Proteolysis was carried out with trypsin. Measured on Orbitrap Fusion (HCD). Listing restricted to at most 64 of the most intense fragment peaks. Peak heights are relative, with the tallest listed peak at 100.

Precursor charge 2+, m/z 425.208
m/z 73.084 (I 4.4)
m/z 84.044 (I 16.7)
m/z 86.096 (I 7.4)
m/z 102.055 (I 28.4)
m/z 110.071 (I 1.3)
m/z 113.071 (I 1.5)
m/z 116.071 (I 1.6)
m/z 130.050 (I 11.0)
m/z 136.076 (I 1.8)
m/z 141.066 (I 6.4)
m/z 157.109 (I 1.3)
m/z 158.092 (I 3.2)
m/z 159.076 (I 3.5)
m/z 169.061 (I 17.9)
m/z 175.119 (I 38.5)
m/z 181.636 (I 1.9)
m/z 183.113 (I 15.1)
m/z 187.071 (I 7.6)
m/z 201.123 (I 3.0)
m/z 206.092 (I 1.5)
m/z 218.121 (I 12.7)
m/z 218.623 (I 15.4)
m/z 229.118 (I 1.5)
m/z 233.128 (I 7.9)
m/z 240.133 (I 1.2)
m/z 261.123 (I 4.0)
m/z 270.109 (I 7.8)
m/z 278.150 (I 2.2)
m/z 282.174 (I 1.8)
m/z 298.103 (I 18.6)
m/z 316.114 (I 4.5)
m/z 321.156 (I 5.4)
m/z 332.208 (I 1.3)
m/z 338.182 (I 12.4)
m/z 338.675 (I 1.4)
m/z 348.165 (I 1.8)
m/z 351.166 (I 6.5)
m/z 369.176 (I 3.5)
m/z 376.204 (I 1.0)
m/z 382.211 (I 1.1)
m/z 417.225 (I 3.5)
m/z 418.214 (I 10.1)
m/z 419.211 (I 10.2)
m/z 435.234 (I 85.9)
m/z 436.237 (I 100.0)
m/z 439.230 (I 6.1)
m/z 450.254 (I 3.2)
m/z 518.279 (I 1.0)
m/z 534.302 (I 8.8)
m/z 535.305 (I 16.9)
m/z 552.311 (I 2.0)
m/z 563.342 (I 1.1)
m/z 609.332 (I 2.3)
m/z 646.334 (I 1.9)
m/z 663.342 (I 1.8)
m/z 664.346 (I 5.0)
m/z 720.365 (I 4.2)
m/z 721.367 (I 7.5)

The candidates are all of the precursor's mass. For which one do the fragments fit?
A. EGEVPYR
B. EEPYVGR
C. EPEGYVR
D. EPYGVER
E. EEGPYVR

EGEVPYR, labeled A. b and y ions matched in the spectrum: 8 for A, 2 for B, 2 for C, 2 for D and 4 for E.

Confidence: 0.99
Fragment matches:
175.119,y(1)
338.182,y(2)
435.234,y(3)
534.302,y(4)
663.342,y(5)
720.365,y(6)
187.071,b(2)
316.114,b(3)
157.109,y(1)-H2O
158.092,y(1)-NH3
321.156,y(2)-NH3
417.225,y(3)-H2O
169.061,b(2)-H2O
298.103,b(3)-H2O
102.055,a(1)
159.076,a(2)
201.123,int EV-CO
229.118,int EV
233.128,int PY-CO
261.123,int PY
84.044,immonium E-H2O
136.076,immonium Y